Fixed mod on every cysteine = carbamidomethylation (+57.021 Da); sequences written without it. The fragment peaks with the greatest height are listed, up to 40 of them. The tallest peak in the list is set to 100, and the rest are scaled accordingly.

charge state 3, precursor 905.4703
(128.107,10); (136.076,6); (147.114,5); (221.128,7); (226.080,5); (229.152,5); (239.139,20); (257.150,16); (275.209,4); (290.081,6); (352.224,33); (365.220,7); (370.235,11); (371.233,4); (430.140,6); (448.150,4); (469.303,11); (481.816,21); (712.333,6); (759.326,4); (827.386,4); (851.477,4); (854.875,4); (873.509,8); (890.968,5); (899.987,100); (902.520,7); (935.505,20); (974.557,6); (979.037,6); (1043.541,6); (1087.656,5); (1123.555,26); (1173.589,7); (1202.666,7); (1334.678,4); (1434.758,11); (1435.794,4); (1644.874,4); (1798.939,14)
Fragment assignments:
m/z 147.114: y1
m/z 275.209: y2
m/z 873.509: y8
m/z 974.557: y9
m/z 1202.666: y11
m/z 1434.758: y13
m/z 1644.874: y15
m/z 899.987: y17 2+
m/z 935.505: y18 2+
m/z 979.037: y19 2+
m/z 1043.541: y20 2+
m/z 1123.555: y21 2+
m/z 257.150: b2
m/z 370.235: b3
m/z 469.303: b4
m/z 890.968: y17-H2O 2+
m/z 239.139: b2-H2O
m/z 352.224: b3-H2O
m/z 827.386: b7-H2O
m/z 128.107: a1
m/z 229.152: a2
m/z 290.081: CE internal
m/z 365.220: PGPI internal
m/z 448.150: CESA internal
Peptide candidates:
1. [+42.0106]-LTLVCESAPGPITMDLTGDLEALKK, secure
Elemental formula: C118H200N28O40S2 | Monoisotopic mass: 2713.3918 Da | Share of listed intensity explained: 76% | Protein: Rho GDP-dissociation inhibitor 2 (ARHGDIB, P52566) | Location: 72-96 | Observed mass: 2713.389 Da

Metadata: Organism(s): Homo sapiens. Digestion was done with trypsin. Ion dissociation was performed by HCD.